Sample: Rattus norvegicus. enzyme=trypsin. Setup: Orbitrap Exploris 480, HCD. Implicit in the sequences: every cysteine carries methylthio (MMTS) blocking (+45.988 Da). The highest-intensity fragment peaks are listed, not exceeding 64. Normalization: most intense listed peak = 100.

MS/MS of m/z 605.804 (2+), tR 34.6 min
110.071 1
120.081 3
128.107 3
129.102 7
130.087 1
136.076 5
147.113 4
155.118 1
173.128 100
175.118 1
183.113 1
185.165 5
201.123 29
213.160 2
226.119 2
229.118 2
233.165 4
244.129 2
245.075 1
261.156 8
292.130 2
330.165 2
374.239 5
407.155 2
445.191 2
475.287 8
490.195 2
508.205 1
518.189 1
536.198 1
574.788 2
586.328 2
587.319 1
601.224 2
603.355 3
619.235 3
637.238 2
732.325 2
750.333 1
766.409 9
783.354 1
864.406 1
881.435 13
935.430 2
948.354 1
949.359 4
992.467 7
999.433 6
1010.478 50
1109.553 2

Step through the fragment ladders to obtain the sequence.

The uncharged mass of the precursor at m/z 605.804 (2+) is 1209.593 Da.

From a start of water plus a proton (19.018), the y ions read from the C-terminal end:
y1 147.113: +128.095 = K
y2 261.156: +114.043 = N
y3 374.239: +113.083 = L/I
y4 475.287: +101.048 = T
y6 766.409: +291.122 = tentatively Q + Y, order unknown
y7 881.435: +115.026 = D
y8 1010.478: +129.043 = E
y9 1109.553: +99.075 = V
End of the y ladder to MH+: 101.05 = T

b series, read from the N-terminus, starting from a proton (1.007):
b2 201.123: +200.116 = tentatively L/I + S, or T + V, order unknown
b3 330.165: +129.042 = E
b4 445.191: +115.026 = D

Reading, N- to C-terminus: TVED<gap 291.122>TLNK (unresolved stretches are given as masses). I and L are not distinguished.

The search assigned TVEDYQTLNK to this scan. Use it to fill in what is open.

The gap of 291.122 is YQ, calculated 291.122.
The peptide's calculated mass is 1209.588 Da.

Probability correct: 99%
Identified fragments: y1-H2O 129.102; y1-NH3 130.087; imm. Y 136.076; y1 147.113; a2 173.128; b2-H2O 183.113; b2 201.123; VE internal 229.118; y2-NH3 244.129; ED internal 245.075; y2 261.156; YQ internal 292.130; b3 330.165; y3 374.239; DYQ internal 407.155; b4 445.191; y4 475.287; DYQT internal 508.205; EDYQ internal 536.198; y6 766.409; y7-NH3 864.406; y7 881.435; y8-H2O 992.467; y8 1010.478; y9 1109.553